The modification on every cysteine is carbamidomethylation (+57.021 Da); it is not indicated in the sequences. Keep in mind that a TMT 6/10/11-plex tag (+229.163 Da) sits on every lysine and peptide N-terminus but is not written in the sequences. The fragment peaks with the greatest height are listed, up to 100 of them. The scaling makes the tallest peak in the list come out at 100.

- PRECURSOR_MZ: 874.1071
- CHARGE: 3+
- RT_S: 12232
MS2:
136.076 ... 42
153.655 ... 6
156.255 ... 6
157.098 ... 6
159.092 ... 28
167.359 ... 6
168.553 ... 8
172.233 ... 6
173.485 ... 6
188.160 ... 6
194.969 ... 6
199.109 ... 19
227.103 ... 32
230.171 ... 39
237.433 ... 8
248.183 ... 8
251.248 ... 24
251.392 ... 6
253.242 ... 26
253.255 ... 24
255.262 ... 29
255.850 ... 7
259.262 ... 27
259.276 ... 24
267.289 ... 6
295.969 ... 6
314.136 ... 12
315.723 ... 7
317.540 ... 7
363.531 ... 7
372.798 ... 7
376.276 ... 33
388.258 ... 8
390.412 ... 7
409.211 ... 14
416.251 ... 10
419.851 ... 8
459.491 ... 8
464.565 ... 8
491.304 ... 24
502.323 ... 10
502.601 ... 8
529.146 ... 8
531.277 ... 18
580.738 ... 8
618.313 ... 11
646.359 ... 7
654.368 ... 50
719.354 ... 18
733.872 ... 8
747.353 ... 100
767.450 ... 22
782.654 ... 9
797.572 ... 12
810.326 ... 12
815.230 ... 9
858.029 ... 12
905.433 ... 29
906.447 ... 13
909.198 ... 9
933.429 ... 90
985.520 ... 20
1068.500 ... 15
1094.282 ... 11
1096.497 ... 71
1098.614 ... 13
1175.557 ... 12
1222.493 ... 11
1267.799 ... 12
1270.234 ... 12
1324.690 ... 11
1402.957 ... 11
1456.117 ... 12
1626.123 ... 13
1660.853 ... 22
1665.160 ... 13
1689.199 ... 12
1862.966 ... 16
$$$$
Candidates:
#1 WDSEWYISPELSMLYDK: high, 99%
Calculated mass: 2619.2973 Da | Precursor mass error: +0.8 ppm | Backbone bonds with an ion: 13 of 16 | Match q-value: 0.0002 | Measured neutral mass: 2619.299 Da | Order taken from the database: I7-S8, P9-E10, S12-M13
Peaks accounted for:
747.353,b4
933.429,b5
1096.497,b6
654.368,y3
136.076,imm Y
230.171,intact tag
376.276,y1
227.103,PE internal
905.433,a5
159.092,imm W
491.304,y2
767.450,y4
985.520,y6
199.109,PE-CO internal
719.354,a4
531.277,b2
1068.500,a6
1098.614,y7
314.136,SPE internal
1324.690,y9
618.313,b3
416.251,b1
388.258,a1

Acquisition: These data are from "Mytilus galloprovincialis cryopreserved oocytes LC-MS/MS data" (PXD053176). The biological material was derived from Mytilus galloprovincialis. Experimental condition: material: oocytes; multiplexed conditions: seawater control, DMSO 1.5 M, ethylene glycol 1.5 M, each cryoprotectant with flash freezing or monitored slow freezing; fraction: 6. Enzyme used for proteolysis: trypsin. Tandem mass spectra were obtained on LTQ Orbitrap Elite.